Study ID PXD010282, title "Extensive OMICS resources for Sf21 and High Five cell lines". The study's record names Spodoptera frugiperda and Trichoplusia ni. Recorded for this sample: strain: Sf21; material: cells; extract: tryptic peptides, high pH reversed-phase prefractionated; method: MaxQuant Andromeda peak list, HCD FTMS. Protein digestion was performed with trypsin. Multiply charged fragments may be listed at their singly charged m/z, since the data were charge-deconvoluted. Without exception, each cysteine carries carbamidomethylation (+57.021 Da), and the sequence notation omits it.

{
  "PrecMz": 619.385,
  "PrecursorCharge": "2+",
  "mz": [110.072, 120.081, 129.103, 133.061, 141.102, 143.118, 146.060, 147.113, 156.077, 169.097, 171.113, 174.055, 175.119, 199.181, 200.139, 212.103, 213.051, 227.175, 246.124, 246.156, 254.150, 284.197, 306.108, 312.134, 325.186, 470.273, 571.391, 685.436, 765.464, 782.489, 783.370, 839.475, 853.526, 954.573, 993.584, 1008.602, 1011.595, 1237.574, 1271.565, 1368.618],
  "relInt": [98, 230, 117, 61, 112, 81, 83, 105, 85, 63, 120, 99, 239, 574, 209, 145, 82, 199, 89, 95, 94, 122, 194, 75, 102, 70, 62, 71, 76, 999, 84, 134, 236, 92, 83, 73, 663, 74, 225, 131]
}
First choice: LLGTAPNGIIIR, confident
Mods: none | Elemental formula: C56H100N16O15 | Monoisotopic mass: 1236.7554 Da | Bond coverage: 7 of 11 | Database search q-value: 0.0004 | Precursor neutral mass: 1236.755 Da | Stretches of unproven order: G8-I11
Peak labels: 175.12: y1 | 571.39: y5 | 685.44: y6 | 782.49: y7 | 853.53: y8 | 954.57: y9 | 1011.60: y10 | 227.18: b2 | 284.20: b3 | 765.46: y7-NH3 | 993.58: y10-H2O | 199.18: a2 | 141.10: int. AP-CO | 143.12: int. LG-CO | 169.10: int. AP | 171.11: int. LG | 212.10: int. PN